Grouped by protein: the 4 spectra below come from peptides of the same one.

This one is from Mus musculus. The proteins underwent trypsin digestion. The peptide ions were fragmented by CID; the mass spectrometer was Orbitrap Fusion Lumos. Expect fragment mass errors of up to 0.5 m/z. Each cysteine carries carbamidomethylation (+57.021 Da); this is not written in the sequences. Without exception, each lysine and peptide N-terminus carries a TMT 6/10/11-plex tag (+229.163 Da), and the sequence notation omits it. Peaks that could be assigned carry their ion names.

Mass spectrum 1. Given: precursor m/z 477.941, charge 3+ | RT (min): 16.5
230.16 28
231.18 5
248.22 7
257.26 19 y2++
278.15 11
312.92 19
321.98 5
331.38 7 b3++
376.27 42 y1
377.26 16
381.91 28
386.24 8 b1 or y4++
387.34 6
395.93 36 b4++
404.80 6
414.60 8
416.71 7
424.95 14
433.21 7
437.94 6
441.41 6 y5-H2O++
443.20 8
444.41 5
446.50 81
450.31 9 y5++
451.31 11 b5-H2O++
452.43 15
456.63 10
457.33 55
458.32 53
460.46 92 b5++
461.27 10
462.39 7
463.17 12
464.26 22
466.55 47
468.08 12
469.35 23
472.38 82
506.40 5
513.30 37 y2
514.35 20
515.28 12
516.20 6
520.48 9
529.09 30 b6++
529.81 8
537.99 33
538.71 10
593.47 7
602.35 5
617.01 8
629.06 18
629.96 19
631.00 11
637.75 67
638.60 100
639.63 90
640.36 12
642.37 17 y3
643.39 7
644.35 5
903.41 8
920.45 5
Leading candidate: RFQEEHK
Est. probability: 0.99

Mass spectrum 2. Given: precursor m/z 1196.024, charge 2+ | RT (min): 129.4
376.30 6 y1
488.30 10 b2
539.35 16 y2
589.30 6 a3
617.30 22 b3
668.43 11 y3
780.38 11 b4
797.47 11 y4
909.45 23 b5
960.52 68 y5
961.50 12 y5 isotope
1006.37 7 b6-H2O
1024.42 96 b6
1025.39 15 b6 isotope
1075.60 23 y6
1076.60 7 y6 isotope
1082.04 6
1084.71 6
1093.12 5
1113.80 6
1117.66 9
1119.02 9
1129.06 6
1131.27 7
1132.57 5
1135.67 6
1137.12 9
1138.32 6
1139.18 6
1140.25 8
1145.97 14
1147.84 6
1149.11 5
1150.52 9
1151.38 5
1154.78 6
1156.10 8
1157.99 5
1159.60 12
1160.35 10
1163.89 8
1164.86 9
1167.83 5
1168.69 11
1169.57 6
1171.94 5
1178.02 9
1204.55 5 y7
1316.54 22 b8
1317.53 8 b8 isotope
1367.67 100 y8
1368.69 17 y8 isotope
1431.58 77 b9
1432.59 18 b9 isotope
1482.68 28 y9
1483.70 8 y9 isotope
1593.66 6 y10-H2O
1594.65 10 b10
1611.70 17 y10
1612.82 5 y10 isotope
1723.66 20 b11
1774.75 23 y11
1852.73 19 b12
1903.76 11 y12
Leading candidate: EEEYEDYEDYEEYK
Est. probability: 0.99

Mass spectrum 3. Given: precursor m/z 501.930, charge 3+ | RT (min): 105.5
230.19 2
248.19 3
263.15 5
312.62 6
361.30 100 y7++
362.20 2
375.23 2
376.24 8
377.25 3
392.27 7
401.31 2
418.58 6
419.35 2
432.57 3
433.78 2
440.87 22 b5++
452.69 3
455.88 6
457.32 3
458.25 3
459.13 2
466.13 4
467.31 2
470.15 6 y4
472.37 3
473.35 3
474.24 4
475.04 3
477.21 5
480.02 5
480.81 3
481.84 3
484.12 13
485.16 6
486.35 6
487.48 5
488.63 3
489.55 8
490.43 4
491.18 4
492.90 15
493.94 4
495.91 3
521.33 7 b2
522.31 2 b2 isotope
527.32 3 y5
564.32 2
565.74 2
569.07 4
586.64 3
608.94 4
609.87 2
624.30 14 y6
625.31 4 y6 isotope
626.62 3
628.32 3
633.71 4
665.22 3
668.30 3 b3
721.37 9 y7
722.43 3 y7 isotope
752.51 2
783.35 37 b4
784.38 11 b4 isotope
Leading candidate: YQFDPPGPPTR
Est. probability: 0.99

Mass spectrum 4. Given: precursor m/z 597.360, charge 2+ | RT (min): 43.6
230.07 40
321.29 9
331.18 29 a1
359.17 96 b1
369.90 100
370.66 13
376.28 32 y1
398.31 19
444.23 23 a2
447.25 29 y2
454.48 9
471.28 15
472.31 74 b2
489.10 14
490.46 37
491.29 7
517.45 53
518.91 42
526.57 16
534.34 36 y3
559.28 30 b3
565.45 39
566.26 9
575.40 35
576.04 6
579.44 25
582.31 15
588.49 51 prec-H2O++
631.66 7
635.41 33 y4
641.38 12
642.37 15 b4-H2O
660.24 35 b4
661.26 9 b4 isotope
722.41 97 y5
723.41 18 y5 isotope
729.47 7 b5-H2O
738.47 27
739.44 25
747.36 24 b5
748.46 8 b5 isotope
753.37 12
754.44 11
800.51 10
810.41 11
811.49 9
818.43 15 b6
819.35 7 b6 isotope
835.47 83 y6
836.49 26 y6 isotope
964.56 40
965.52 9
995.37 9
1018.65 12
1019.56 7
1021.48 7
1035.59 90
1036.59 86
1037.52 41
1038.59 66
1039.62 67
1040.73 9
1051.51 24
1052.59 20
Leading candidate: EISTSAK
Est. probability: 0.99

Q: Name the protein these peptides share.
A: Titin (Ttn, A2ASS6).